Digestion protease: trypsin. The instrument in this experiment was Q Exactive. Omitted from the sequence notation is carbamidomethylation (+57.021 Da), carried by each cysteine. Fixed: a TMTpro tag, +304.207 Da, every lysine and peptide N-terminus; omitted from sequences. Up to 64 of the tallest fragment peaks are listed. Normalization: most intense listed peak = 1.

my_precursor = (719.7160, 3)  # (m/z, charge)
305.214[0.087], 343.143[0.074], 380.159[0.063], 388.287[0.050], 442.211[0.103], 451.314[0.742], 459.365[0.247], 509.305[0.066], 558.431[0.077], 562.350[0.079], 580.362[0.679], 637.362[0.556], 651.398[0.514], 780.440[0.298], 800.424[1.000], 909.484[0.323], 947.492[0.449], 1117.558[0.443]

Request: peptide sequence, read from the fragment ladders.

The precursor appears at m/z 719.7160 with charge 3+; its neutral mass is 2156.126 Da.

Start at 19.018 (water plus a proton) and follow the y series from the C-terminus:
y1 451.314: +432.296 = K(+304.21)
y2 580.362: +129.048 = E
y3 651.398: +71.036 = A
y4 780.440: +129.042 = E
y5 909.484: +129.044 = E
What remains between the final y ion and the whole peptide (MH+)? 1247.65 = an open gap

b fragments, read from the N-terminus, starting with one proton (1.007):
b2 509.305: +508.298 = a gap that fits F + G, after taking off the terminal +304.21 (order open)
b3 637.362: +128.057 = Q
b4 800.424: +163.062 = Y
b5 947.492: +147.068 = F

From b 947.492, y 909.484 and the neutral mass: 301.16 = an open gap

What the steps support is (508.298 Da)QYF(301.16 Da)EEAEK; they leave the rest open.

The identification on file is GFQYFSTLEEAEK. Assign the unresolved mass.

[TMTpro]-GF accounts for the 508.298 gap (calc. 508.297).
STL accounts for the 301.16 gap (calc. 301.164).
Its calculated mass is 2156.129 Da, and the precursor gives 2156.126.

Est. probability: 0.99
Assignments: y1 451.314; y2 580.362; y3 651.398; y4 780.440; y5 909.484; b2 509.305; b3 637.362; b4 800.424; b5 947.492; y2-H2O 562.350; b7-H2O 1117.558; tag ion 305.214